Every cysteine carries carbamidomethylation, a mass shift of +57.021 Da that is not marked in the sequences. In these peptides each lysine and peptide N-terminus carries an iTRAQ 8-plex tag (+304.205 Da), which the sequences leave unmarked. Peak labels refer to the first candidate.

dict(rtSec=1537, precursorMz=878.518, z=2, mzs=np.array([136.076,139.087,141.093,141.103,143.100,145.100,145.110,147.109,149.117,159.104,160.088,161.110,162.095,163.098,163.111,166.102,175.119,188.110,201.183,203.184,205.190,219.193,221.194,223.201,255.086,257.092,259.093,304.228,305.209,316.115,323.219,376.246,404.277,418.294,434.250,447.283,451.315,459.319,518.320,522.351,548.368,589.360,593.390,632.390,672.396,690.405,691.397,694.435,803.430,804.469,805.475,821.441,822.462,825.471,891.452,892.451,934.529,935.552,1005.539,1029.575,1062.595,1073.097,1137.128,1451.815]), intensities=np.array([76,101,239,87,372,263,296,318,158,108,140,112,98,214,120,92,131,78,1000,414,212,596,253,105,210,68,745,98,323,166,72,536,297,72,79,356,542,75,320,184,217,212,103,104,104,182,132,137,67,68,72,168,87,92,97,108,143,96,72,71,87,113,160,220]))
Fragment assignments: y1 +K = 451.315; y2 +A = 522.351; y3 +A = 593.390; y4 +T = 694.435; b1 +A = 376.246; b2 +A = 447.283; b3 +A = 518.320; b4 +A = 589.360; b5 +T = 690.405; b6 +M = 821.441; b7 +L = 934.529; b8 +Q = 1062.595; y5-NH3 = 805.475; b5-H2O = 672.396; b6-H2O = 803.430; whole tag = 305.209
Top candidate: AAAATMLQTAAK, 99%
Modified residues: only the fixed ones
Chemical formula: C62[13C]14H134N20[15N]2O22S
Intensity explained: 28%
Protein: VWFA domain-containing protein (MAE_50360, B0JWX1)
Neutral mass: 1755.021 Da
Order taken from the database: none

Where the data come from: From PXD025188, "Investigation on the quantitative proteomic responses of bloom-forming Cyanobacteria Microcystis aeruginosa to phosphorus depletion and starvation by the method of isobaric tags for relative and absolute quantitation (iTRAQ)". Source organism: Microcystis aeruginosa. Recorded for this sample: strain: FACHB-905; material: cells; medium: BG-11 with varied phosphorus; time: 7 days; mixed conditions: phosphorus 5.4 mg/L (2 replicates), 0.054 mg/L (3 replicates), 0 mg/L (3 replicates); fraction: SCX fraction 5. Digested with trypsin. Instrument: Q Exactive HF, HCD.